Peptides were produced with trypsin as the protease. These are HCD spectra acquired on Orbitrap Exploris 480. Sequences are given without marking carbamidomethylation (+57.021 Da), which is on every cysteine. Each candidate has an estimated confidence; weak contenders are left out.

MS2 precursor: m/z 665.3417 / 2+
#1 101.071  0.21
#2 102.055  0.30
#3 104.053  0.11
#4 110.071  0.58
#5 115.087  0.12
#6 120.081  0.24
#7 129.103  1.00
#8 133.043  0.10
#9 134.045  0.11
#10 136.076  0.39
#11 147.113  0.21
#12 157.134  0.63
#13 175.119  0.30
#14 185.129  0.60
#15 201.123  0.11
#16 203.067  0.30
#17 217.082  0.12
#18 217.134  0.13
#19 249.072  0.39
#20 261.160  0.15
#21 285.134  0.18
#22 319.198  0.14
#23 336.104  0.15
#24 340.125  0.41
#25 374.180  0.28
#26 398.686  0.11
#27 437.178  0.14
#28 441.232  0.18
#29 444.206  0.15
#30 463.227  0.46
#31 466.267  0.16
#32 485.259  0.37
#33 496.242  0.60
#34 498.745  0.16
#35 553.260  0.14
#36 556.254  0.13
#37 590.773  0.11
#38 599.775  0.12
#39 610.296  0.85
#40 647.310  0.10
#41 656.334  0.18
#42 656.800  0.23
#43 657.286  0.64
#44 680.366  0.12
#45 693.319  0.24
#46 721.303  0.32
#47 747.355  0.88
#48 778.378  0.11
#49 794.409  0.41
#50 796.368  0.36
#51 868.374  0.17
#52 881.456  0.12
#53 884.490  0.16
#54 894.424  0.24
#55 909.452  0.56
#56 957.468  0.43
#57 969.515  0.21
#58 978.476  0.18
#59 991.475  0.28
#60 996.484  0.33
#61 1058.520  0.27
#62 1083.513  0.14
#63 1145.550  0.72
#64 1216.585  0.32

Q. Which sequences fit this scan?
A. IASTYNDVFTAK
Assignment confidence: near certain, 99%

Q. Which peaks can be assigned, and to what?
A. 120.081 is imm. F, 129.103 is y1-H2O, 136.076 is imm. Y, 147.113 is y1, 157.134 is a2, 185.129 is b2, 201.123 is y2-NH3, 319.198 is y3, 466.267 is y4, 656.334 is prec-H2O 2+, 680.366 is y6, 794.409 is y7, 957.468 is y8, 1058.520 is y9, 1145.550 is y10, 1216.585 is y11

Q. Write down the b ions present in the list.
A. b2.

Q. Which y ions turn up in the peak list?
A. y1, y3, y4, y6, y7, y8, y9, y10 and y11.